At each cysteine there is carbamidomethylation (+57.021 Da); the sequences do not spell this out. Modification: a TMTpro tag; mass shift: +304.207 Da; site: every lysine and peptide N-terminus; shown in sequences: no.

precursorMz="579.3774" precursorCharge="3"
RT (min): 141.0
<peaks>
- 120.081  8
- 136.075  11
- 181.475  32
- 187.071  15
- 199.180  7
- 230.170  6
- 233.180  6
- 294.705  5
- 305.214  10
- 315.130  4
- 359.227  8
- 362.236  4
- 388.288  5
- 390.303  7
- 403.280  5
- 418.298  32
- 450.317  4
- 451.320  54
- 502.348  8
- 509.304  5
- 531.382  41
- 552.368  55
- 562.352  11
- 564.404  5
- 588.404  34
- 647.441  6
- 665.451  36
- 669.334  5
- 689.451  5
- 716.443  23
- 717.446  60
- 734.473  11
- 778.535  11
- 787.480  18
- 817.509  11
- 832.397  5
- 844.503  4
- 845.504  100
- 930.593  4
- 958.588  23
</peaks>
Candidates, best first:
1. LLGEQIILTK | 99%
PTMs: only the fixed ones
Intensity explained: 72%
Backbone bonds with an ion: 9 of 9
Species: Mus musculus
Residues whose order the peaks leave open: none
Fragment annotation: b5 (845.504), b4 (717.446), y2 (552.368), y1 (451.320), b2 (531.382), y3 (665.451), b3 (588.404), b1 (418.298), b6 (958.588), int. GE (187.071), a5 (817.509), y4 (778.535), whole tag (305.214), a1 (390.303), y3-H2O (647.441), a4 (689.451), int. GEQ (315.130), a6 (930.593)

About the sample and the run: The study's record names Homo sapiens and Mus musculus. The sample: run type: fraction series; material: hippocampus; tmt channels: wild type and Crbn knockout mice (4 each); fraction: 4. The proteins underwent trypsin digestion. Peptides were fragmented with HCD and the spectra were recorded on Orbitrap Eclipse.